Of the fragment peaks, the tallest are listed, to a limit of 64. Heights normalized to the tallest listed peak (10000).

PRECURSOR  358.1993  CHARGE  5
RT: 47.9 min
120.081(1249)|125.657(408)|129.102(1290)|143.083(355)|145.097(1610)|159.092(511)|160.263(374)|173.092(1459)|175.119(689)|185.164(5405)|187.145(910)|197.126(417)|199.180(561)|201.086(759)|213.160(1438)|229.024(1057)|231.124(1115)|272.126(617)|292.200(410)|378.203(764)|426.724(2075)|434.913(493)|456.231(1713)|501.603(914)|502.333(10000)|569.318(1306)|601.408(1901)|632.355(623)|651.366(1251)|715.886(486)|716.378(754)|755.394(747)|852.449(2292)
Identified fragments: 159.092 [imm W]; 175.119 [y1+]; 187.145 [a2+]; 197.126 [b2-H2O+]; 272.126 [internal-AAE]; 378.203 [y5++]; 426.724 [y6++]; 456.231 [y3+]; 569.318 [y4+]; 651.366 [y10++]; 715.886 [y11++]; 755.394 [y5+]; 852.449 [y6+]
Shortlist:
- ITAAEALKHPWISH(cam)R (moderate, 75%)
Precursor neutral mass: 1785.960 Da

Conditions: Species sampled: Homo sapiens. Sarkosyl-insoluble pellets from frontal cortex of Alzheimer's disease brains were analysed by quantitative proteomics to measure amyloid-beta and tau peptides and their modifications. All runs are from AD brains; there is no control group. Cleavage enzyme: trypsin. Instrument: Orbitrap Eclipse (fragmentation by HCD).